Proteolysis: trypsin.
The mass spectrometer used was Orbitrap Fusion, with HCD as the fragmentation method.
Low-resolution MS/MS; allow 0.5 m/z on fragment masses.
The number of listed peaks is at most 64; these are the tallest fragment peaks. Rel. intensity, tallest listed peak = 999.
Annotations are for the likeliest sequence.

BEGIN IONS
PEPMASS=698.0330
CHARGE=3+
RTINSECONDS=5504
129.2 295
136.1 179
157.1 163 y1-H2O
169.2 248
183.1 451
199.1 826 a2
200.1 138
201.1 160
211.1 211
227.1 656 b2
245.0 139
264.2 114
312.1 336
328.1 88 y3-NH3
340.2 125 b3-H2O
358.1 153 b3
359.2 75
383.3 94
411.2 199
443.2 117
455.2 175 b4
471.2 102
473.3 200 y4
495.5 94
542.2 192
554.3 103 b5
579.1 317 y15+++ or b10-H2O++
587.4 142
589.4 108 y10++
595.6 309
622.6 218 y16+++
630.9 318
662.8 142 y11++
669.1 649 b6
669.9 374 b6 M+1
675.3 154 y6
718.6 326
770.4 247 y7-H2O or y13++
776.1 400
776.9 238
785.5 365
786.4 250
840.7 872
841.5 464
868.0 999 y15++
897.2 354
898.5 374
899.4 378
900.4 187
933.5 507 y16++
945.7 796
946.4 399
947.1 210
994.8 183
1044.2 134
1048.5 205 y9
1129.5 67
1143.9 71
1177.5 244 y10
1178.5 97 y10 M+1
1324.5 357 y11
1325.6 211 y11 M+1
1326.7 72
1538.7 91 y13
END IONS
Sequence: IIMPVDVFEMELSDKAVR (0.99)
Formula: C93H154N22O28S2
Calculated monoisotopic mass: 2091.0744 Da
Precursor error: +1.3 ppm
Intensity explained: 42%
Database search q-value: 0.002
Residues the ladder does not order: M10-L12, S13-D14, K15-R18